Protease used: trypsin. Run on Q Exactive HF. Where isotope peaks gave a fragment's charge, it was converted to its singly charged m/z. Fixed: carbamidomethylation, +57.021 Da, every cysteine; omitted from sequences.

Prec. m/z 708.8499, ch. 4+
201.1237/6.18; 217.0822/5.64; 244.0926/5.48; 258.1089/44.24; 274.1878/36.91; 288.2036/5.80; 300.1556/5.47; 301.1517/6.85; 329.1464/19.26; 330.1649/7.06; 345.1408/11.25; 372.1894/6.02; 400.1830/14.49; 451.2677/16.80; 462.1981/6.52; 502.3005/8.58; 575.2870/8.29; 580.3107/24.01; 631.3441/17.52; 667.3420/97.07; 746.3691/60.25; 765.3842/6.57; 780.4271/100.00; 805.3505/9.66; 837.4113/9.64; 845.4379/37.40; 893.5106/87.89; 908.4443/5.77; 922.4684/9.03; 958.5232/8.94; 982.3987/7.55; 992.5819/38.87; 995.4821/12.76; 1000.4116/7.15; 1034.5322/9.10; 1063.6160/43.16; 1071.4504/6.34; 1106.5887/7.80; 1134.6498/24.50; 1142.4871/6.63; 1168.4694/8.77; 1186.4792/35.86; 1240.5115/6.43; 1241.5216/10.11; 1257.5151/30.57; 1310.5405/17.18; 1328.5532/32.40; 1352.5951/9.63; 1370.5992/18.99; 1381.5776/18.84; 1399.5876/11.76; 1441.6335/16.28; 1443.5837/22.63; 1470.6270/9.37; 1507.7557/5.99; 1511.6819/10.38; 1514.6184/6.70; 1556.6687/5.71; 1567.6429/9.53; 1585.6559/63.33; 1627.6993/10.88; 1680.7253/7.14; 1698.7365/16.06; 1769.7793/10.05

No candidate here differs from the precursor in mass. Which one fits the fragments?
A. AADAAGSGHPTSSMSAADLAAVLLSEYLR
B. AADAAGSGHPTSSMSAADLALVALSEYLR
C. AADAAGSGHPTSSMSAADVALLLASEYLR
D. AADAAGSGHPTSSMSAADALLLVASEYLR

Option A: AADAAGSGHPTSSMSAADLAAVLLSEYLR.

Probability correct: 99%
Identified fragments:
mz,ion
288.2036,y2
451.2677,y3
580.3107,y4
667.3420,y5
780.4271,y6
893.5106,y7
992.5819,y8
1063.6160,y9
1134.6498,y10
258.1089,b3
329.1464,b4
400.1830,b5
1241.5216,b14
1328.5532,b15
1399.5876,b16
1470.6270,b17
1585.6559,b18
1698.7365,b19
1769.7793,b20
1310.5405,b15-H2O
1381.5776,b16-H2O
1567.6429,b18-H2O
1680.7253,b19-H2O
301.1517,a4
372.1894,a5
201.1237,internal LS
217.0822,internal SE
300.1556,internal ADL
330.1649,internal LSE
345.1408,internal SAAD